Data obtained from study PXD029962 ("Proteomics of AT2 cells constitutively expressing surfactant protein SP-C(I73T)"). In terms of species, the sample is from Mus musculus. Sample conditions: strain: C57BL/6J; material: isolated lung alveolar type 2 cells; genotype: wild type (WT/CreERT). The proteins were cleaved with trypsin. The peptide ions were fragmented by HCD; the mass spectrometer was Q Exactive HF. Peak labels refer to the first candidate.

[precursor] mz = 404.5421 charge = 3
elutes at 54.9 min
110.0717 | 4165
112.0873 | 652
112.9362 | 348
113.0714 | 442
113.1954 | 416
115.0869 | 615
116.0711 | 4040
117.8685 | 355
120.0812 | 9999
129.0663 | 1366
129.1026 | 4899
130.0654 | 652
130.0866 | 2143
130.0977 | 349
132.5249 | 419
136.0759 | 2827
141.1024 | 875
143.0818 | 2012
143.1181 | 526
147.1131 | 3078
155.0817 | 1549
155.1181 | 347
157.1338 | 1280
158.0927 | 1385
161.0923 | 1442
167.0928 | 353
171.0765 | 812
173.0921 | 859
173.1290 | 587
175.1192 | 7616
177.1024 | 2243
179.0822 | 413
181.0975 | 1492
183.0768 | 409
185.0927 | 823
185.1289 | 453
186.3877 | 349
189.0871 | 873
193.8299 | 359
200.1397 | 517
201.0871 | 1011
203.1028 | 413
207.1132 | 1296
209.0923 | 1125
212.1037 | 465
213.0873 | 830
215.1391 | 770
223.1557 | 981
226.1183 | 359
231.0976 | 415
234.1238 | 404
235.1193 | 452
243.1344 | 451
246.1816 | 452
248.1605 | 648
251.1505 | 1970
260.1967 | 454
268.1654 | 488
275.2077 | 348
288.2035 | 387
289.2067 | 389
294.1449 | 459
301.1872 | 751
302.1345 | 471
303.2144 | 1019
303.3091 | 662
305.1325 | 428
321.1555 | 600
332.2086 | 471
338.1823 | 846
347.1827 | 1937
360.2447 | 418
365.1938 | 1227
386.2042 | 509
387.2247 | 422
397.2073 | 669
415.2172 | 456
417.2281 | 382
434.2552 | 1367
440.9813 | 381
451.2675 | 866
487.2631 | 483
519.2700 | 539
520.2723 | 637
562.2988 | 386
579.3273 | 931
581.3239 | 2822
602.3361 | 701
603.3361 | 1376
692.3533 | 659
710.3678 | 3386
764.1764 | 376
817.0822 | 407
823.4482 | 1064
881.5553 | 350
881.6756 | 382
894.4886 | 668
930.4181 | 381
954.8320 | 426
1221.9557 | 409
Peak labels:
m/z 112.0873: imm(R-NH3)
m/z 120.0812: imm(F)
m/z 158.0927: y1-NH3+
m/z 161.0923: a2+
m/z 171.0765: b2-H2O+
m/z 175.1192: y1+
m/z 189.0871: b2+
m/z 302.1345: internal TEA
m/z 303.2144: y2+
m/z 415.2172: internal TEAL
m/z 417.2281: y3-NH3+
m/z 434.2552: y3+
m/z 581.3239: y4+
m/z 692.3533: y5-H2O+
m/z 710.3678: y5+
m/z 823.4482: y6+
m/z 894.4886: y7+
Candidates:
* STEALEFMKR 0.99
PTMs: none | Precursor error: +2.4 ppm | Intensity explained: 32% | Bonds covered: 8 of 9 | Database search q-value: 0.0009 | Protein: BSD domain-containing protein 1 (Bsdc1, Q80Y55) | Location: 25-34 | Species: Mus musculus